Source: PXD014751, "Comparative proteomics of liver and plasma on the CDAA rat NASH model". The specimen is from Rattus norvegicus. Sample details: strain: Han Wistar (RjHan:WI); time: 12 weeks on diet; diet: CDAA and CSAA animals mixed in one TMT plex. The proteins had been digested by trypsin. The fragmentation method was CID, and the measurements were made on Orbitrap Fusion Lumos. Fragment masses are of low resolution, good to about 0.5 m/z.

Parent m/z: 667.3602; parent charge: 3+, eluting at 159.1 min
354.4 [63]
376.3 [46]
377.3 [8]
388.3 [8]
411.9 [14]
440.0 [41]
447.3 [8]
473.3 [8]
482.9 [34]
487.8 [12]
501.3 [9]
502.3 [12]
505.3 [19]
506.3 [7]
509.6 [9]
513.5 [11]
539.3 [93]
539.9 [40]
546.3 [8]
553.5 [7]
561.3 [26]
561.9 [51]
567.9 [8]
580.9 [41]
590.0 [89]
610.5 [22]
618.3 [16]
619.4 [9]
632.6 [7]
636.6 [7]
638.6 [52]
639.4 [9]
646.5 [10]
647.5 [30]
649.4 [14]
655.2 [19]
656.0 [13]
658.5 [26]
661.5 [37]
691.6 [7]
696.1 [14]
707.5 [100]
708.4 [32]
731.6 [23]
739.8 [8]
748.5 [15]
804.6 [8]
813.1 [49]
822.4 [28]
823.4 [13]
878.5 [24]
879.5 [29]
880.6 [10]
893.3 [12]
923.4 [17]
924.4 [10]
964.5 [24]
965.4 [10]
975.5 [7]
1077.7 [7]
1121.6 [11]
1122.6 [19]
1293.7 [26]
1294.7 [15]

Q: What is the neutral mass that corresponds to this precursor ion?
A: Subtract 1.00728 from the m/z and multiply the result by 3: 1999.059 Da.

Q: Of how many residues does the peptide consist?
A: Residue count: 15.

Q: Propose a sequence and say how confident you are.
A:
#1 [+229.1629]-GLGGYSEALTDPAYK[+229.1629] - firm

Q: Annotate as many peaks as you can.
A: 376.3 [y1 +K[+229.1629]], 539.3 [y2 +Y], 707.5 [y4 +PA], 354.4 [y4^2+], 822.4 [y5 +D], 411.9 [y5^2+], 923.4 [y6 +T], 893.3 [b7], 447.3 [b7^2+], 964.5 [b8 +A], 482.9 [b8^2+], 1077.7 [b9 +L], 590.0 [b10^2+ +T], 1293.7 [b11 +D], 647.5 [b11^2+], 696.1 [b12^2+ +P], 731.6 [b13^2+ +A], 813.1 [b14^2+ +Y], 580.9 [b10-H2O^2+], 638.6 [b11-H2O^2+], 610.5 [y3 or y9-NH3^2+], 661.5 [prec-H2O^3+], 377.3 [y1 13C], 708.4 [y4 13C], 823.4 [y5 13C], 924.4 [y6 13C], 965.4 [b8 13C], 1294.7 [b11 13C]

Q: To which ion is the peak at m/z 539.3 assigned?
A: m/z 539.3 represents y2, namely the last 2 residues (YK), charge 1+.

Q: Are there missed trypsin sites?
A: Zero.